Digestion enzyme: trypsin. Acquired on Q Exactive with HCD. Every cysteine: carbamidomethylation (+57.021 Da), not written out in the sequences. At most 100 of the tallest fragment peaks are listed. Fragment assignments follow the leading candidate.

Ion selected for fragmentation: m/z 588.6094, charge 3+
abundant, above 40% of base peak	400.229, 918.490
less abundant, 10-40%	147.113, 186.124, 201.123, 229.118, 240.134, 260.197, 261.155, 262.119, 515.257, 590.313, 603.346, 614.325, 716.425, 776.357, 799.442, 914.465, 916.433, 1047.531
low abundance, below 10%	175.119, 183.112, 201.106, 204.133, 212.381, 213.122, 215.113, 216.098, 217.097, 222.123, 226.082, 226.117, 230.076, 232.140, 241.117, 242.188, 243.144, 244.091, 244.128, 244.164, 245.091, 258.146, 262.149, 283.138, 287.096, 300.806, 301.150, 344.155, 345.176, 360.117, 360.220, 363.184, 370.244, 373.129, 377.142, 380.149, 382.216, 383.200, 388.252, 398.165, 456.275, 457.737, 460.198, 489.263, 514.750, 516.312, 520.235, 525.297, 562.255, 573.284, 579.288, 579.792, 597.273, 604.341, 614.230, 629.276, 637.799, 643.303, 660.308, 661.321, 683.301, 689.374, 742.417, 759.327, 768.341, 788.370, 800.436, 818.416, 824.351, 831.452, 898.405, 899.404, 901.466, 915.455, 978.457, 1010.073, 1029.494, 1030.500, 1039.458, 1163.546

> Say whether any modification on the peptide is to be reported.
Nope.

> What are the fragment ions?
mz,ion
147.113,y1 +K
261.155,y2 +N
360.220,y3 +V
489.263,y4 +E
590.313,y5 +T
689.374,y6 +V
818.416,y7 +E
978.457,y8 +C
768.341,y13++
229.118,b2 +VE
243.144,y2-H2O
244.128,y2-NH3
573.284,y5-NH3
637.799,y11-H2O++
824.351,y14-NH3++
629.276,b11-H2O++
201.123,a2

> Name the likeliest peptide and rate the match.
VENEEGKCEVTEVNK [very high, 99%]
Likely co-fragmented peptide: FNDGKVDPAGR/2 at m/z 588.29, with y1 175.119, y2 232.140, b2 262.119, b3 377.142, y4 400.229, y5 515.257, y6 614.325, y7 742.417, b7 776.357, y8 799.442, y9 914.465